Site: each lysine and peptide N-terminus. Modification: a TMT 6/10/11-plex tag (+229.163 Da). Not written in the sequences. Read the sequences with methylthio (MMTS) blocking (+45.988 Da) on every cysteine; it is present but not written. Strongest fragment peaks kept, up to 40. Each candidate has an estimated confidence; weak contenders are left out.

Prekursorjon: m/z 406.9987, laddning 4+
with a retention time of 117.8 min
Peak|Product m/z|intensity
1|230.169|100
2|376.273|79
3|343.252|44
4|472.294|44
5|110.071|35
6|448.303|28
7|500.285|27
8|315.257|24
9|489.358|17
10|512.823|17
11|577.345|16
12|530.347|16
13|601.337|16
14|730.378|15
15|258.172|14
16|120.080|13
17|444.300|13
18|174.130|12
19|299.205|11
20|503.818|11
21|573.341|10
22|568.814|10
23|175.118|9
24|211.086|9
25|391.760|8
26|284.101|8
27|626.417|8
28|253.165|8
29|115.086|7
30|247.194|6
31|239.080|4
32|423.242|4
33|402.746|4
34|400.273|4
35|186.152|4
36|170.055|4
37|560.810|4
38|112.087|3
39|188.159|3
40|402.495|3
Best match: LEEEIRHLK
Confidence: 99%
Elemental formula: C67[13C]8H127N17[15N]2O20 | Calculated monoisotopic mass: 1623.9714 Da | Precursor error: -3.5 ppm | Bond coverage: 8 of 8 | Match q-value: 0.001 | Order not fixed by the main ion series: none
Peak labels: y1 376.273 | y2 489.358 | y3 626.417 | y4++ 391.760 | y5++ 448.303 | y5+++ 299.205 | y6++ 512.823 | y7++ 577.345 | b1 343.252 | b2 472.294 | b3 601.337 | b4 730.378 | b6++ 500.285 | b7++ 568.814 | y6-H2O++ 503.818 | a1 315.257 | a2 444.300 | a3 573.341 | parent-H2O++++ 402.495 | parent-NH3++++ 402.746 | immonium H 110.071 | immonium R-NH3 112.087 | intact tag 230.169

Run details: Organisms in this study: Mus musculus and Rattus norvegicus. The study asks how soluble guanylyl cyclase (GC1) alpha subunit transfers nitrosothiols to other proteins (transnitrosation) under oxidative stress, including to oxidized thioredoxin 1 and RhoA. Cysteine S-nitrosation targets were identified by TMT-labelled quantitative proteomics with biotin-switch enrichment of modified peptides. The enzyme used for digestion was trypsin. For these measurements the instrument was Q Exactive HF.